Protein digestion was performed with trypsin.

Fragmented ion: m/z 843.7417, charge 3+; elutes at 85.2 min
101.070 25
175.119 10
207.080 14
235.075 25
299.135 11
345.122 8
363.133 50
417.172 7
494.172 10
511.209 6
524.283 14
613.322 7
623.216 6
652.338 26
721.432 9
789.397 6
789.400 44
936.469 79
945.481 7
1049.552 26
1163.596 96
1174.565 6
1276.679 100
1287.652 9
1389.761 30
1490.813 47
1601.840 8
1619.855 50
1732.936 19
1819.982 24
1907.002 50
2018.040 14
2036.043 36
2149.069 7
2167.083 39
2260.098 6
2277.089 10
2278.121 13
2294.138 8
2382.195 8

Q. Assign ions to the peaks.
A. y1 at 175.119, y4 at 524.283, y5 at 652.338, y6 at 789.400, y7 at 936.469, y8 at 1049.552, y9 at 1163.596, y10 at 1276.679, y11 at 1389.761, y12 at 1490.813, y13 at 1619.855, y14 at 1732.936, y15 at 1819.982, y16 at 1907.002, y17 at 2036.043, y18 at 2167.083, y20 at 2382.195, b2 at 235.075, b3 at 363.133, b4 at 494.172, b5 at 623.216, y13-H2O at 1601.840, y17-H2O at 2018.040, y18-H2O at 2149.069, y19-NH3 at 2278.121, b3-CH4SO at 299.135, b3-H2O at 345.122, a2 at 207.080, immonium Q at 101.070

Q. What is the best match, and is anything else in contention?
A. M(ox)SQMESSIETIINIFHQYSVR - 0.99

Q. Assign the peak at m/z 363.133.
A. The ion b3 accounts for m/z 363.133: the first 3 residues (MSQ), charge 1+.

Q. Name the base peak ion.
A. The m/z 1276.679 peak is y10, meaning the last 10 residues (INIFHQYSVR), charge 1+.